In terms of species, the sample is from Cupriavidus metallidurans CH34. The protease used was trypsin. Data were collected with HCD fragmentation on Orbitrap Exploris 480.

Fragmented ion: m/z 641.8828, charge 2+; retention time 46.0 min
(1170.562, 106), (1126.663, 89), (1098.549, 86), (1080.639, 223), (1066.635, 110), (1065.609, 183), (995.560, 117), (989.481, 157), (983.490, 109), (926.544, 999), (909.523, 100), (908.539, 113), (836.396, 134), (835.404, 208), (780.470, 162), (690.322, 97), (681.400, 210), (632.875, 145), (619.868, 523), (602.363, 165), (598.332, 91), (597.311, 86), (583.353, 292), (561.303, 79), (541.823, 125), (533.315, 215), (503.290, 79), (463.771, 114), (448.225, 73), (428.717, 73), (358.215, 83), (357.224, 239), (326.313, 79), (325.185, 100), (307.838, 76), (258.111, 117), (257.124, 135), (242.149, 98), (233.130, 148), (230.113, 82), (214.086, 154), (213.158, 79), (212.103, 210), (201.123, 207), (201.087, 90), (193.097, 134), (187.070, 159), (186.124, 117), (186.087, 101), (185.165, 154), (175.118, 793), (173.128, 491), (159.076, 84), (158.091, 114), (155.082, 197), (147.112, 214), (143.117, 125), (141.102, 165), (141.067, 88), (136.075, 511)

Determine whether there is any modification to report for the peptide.
Negative.

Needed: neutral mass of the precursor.
By the relation M = (m/z − 1.00728) × 2, M is 1281.751 Da.

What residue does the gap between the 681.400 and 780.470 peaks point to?
Observed 99.070, residue mass 99.068, matched to valine (V).

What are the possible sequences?
TVRPNIVQSIR
How sure: 99%

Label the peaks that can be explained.
175.118 [y1], 503.290 [y4], 602.363 [y5], 926.544 [y8], 463.771 [y8 2+], 541.823 [y9 2+], 201.123 [b2], 357.224 [b3], 681.400 [b6], 780.470 [b7], 908.539 [b8], 995.560 [b9], 158.091 [y1-NH3], 909.523 [y8-NH3], 1065.609 [y9-NH3], 533.315 [y9-NH3 2+], 173.128 [a2], 632.875 [precursor-H2O 2+], 185.165 [internal IV-CO], 212.103 [internal PN], 213.158 [internal IV], 325.185 [internal PNI]